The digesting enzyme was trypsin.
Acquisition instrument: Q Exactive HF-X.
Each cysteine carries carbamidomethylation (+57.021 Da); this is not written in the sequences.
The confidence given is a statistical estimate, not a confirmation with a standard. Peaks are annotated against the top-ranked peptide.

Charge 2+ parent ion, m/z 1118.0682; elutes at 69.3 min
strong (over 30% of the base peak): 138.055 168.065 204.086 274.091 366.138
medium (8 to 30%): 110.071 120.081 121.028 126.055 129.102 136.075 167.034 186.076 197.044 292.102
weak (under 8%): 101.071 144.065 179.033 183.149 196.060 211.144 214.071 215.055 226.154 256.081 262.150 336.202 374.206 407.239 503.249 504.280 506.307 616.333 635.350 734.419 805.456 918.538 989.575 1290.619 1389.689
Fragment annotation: {"y12+": 1290.619, "y13+ +V": 1389.689, "y1-H2O+": 129.102, "immonium F": 120.081, "immonium Y": 136.075}
Putative peptide: VMPLYELVTATDFAYSSTVK
How sure: 60%
Runners-up: nothing close